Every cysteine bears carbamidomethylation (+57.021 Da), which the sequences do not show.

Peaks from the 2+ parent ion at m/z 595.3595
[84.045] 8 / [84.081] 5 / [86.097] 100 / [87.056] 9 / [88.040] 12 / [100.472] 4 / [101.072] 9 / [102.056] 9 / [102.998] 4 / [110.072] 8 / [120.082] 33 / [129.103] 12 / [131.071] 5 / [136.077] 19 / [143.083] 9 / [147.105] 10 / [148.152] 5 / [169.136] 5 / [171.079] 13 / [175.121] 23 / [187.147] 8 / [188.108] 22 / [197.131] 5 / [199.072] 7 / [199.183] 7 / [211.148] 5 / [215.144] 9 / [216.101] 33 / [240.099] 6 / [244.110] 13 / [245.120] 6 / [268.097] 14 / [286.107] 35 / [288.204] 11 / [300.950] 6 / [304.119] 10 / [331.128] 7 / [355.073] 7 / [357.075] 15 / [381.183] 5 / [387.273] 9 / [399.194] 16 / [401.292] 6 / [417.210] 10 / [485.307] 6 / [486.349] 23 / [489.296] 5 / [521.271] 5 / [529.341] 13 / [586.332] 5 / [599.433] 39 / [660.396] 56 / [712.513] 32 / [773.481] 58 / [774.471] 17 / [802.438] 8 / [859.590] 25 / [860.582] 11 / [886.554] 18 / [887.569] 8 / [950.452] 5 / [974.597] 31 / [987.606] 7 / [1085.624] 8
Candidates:
1. NTDFLLVVLR - firm, 99%
PTMs: none
Theoretical neutral mass: 1188.6867 Da
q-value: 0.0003
From protein: ATP-dependent RNA helicase A (DHX9, Q08211)
Location: 519-528
Stretches of unproven order: N1-T2
What each peak is: [(86.097, "L/I immonium"), (87.056, "a1"), (88.040, "D immonium"), (120.082, "F immonium"), (175.121, "y1"), (188.108, "a2"), (199.072, "b2-NH3"), (216.101, "b2"), (288.204, "y2"), (331.128, "b3"), (387.273, "y3"), (486.349, "y4"), (599.433, "y5"), (712.513, "y6"), (859.590, "y7"), (974.597, "y8")]

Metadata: The sample was taken from Homo sapiens. Urea lysis, FASP trypsin digestion; nanoLC (EASY nLC 1200, 30 cm C18, 150 min gradient) on Q Exactive HF-X, data-dependent acquisition, HCD top 60. Enzyme used for proteolysis: trypsin. Note that fragmentation was by HCD.